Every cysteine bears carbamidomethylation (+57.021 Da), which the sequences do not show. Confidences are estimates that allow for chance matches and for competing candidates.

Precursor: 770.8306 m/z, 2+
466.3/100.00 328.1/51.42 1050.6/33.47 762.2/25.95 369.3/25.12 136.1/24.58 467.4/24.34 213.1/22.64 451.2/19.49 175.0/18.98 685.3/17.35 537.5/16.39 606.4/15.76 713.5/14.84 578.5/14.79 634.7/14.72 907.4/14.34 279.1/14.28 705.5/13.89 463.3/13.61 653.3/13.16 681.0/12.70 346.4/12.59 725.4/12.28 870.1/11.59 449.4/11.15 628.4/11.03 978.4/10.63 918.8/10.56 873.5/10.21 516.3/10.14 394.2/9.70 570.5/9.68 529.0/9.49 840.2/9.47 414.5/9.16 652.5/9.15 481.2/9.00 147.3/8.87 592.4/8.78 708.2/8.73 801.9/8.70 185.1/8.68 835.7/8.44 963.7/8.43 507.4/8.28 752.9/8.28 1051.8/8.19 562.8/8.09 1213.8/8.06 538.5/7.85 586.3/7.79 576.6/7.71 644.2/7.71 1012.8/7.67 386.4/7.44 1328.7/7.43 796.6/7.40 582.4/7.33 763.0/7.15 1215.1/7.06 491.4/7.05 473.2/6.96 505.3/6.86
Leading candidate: DPDYSEEAASAVMR
Chance of being right: 99%
Mods: none
Error: -2.9 ppm
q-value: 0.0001
Stretches of unproven order: S10-M13
Labelled peaks: 136.1 is imm Y | 175.0 is y1 | 185.1 is a2 | 213.1 is b2 | 328.1 is b3 | 463.3 is a4 | 473.2 is b4-H2O | 491.4 is b4 | 578.5 is b5 | 634.7 is y6 | 705.5 is y7 | 713.5 is y13++ | 762.2 is parent-H2O++ | 907.4 is b8 | 963.7 is y9 | 978.4 is b9 | 1050.6 is y10 | 1051.8 is y10 isotope | 1213.8 is y11 | 1328.7 is y12

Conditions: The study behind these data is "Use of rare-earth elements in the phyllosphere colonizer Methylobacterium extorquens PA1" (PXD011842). The sample analysed here came from Methylorubrum extorquens PA1. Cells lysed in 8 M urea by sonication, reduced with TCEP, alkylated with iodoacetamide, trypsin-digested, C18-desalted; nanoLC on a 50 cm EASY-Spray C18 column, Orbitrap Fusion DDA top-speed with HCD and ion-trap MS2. Sample conditions: strain: PA1; material: bacterial cells. Protease for the digest: trypsin. These are HCD spectra acquired on Orbitrap Fusion. MS2 resolution: low (0.5 m/z tolerance).